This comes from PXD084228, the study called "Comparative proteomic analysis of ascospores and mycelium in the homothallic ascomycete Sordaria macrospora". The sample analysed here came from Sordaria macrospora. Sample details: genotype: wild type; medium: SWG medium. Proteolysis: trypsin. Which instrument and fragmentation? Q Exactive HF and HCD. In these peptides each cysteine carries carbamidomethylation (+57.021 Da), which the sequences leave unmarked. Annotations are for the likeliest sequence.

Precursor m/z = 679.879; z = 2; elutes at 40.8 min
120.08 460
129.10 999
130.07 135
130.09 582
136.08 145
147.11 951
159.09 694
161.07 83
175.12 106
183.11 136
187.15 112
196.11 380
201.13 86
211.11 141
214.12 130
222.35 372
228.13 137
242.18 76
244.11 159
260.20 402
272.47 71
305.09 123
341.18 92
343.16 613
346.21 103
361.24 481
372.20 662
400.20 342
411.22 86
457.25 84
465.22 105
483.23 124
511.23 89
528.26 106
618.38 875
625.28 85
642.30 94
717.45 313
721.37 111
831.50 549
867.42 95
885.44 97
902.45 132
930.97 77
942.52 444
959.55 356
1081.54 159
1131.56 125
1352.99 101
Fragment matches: {"y1+ +K": 147.11, "y2+ +I": 260.20, "y3+ +T": 361.24, "y6+ +GSL": 618.38, "y7+ +V": 717.45, "y8+ +N": 831.50, "y9+ +Q": 959.55, "b2+ +[Formyl]-KG": 214.12, "b3+ +W": 400.20, "b4+ +Q": 528.26, "b5+ +N": 642.30, "y1-NH3+": 130.09, "y2-H2O+": 242.18, "y9-NH3+": 942.52, "b2-H2O+": 196.11, "b4-NH3+": 511.23, "b5-NH3+": 625.28, "b8-H2O+": 867.42, "b10-H2O+": 1081.54, "a1+": 129.10, "a3+": 372.20, "internal SL-H2O": 183.11, "internal SL": 201.13, "internal GW": 244.11, "imm. W": 159.09}
Peptide: [Formyl]-KGWQNVGSLTIK - strong
Mods: formylation on the N-terminus
Molecular formula: C61H99N17O18
Calculated monoisotopic mass: 1357.7354 Da
Bond coverage: 8 of 11
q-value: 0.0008
Species: Sordaria macrospora
Order not shown by the fragments: K1-G2, G7-L9